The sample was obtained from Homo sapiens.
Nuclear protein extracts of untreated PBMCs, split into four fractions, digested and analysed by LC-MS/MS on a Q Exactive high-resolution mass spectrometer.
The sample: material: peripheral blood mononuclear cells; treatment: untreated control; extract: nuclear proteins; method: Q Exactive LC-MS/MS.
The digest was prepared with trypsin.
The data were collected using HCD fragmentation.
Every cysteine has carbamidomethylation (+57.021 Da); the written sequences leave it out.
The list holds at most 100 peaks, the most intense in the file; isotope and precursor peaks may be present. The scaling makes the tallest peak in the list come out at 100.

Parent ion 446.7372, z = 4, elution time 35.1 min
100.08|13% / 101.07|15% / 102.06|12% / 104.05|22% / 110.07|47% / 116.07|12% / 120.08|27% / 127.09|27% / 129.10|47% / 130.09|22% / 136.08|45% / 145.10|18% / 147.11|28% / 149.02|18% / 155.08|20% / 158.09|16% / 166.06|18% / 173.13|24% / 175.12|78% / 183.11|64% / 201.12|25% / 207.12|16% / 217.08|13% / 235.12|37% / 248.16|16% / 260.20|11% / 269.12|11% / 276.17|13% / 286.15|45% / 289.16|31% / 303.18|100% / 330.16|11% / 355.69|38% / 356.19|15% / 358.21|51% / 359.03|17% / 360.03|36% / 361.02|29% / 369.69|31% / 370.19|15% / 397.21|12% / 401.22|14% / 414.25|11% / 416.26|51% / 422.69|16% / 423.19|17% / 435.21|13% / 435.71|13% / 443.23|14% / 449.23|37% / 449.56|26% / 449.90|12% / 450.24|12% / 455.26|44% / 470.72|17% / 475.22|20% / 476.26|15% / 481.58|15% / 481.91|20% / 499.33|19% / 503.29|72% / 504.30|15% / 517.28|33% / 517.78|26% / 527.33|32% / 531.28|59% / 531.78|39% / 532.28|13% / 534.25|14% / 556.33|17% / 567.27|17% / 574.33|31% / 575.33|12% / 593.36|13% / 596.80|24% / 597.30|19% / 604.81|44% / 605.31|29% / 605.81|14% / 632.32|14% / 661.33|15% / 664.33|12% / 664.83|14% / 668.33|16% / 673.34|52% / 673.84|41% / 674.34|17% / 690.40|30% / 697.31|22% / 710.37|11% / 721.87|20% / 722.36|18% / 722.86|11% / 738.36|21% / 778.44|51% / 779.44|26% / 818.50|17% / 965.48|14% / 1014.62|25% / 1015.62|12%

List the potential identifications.
EVIPHSRPYMASLQR (prob. 0.99)

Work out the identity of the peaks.
175.12 -> y1; 303.18 -> y2; 416.26 -> y3; 503.29 -> y4; 574.33 -> y5; 965.48 -> y8; 604.81 -> y10^2; 673.34 -> y11^2; 449.23 -> y11^3; 721.87 -> y12^2; 481.58 -> y12^3; 158.09 -> y1-NH3; 286.15 -> y2-NH3; 664.33 -> y11-H2O^2; 664.83 -> y11-NH3^2; 401.22 -> b7-H2O^2; 450.24 -> b8-NH3^2; 531.28 -> b9-H2O^2; 596.80 -> b10-H2O^2; 632.32 -> b11-H2O^2; 102.06 -> a1; 201.12 -> a2; 738.36 -> internal-PHSRPY; 101.07 -> immonium Q; 104.05 -> immonium M; 110.07 -> immonium H; 136.08 -> immonium Y; 449.56 -> y11^3 isotope; 449.90 -> y11^3 2nd isotope; 481.91 -> y12^3 isotope; 531.78 -> b9-H2O^2 isotope; 532.28 -> b9-H2O^2 2nd isotope; 597.30 -> b10-H2O^2 isotope; 605.31 -> y10^2 isotope; 605.81 -> y10^2 2nd isotope; 673.84 -> y11^2 isotope; 674.34 -> y11^2 2nd isotope; 722.36 -> y12^2 isotope; 722.86 -> y12^2 2nd isotope

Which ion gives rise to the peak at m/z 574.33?
The signal at m/z 574.33 corresponds to y5, namely the last 5 residues (ASLQR), charge 1+.

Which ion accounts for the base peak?
m/z 303.18 represents y2, namely the last 2 residues (QR), charge 1+.